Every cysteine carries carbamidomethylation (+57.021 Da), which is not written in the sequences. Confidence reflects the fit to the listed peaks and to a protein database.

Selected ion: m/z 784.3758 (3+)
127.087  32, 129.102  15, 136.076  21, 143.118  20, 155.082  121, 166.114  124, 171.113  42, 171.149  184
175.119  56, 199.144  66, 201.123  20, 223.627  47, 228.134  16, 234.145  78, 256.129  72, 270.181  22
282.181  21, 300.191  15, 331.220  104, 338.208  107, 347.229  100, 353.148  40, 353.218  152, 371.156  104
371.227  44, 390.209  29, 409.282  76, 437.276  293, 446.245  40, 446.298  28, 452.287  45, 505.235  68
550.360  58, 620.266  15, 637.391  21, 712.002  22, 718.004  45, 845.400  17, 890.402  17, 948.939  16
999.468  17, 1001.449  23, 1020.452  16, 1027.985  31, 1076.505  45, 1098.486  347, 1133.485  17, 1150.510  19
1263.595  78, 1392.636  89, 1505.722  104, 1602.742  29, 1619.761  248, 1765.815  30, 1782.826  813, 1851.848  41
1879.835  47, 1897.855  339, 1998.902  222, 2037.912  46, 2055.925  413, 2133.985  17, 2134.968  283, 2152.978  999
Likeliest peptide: VVPGTNYNLEIQCGMIDDRR as its M+1 isotope (high)
Modifications: only the fixed ones
Share of listed intensity explained: 44%
Backbone bonds with an ion: 12 of 19
Species: Trypanosoma brucei
Matched peaks: 175.119 y1, 331.220 y2, 166.114 y2^2+, 446.245 y3, 223.627 y3^2+, 1150.510 y9, 1263.595 y10, 1392.636 y11, 1505.722 y12, 1619.761 y13, 1782.826 y14, 948.939 y15^2+, 999.468 y16^2+, 1076.505 y18^2+, 718.004 y18^3+, 199.144 b2, 353.218 b4, 1133.485 y9-NH3, 1602.742 y13-NH3, 1765.815 y14-NH3, 1879.835 y15-NH3, 2037.912 y17-NH3, 2133.985 y18-H2O, 2134.968 y18-NH3, 171.149 a2, 127.087 int(PG-CO), 155.082 int(PG), 228.134 int(NL), 256.129 int(PGT), 136.076 immonium Y

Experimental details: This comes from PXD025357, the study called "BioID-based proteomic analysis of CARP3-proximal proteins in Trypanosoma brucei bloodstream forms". organism=Trypanosoma brucei. Recorded for this sample: material: cells; time: bloodstream form. Digestion protease: trypsin. The mass spectrometer was Q Exactive. These are deconvoluted peaks, so an ion of higher charge, the precursor included, can appear at its 1+ m/z.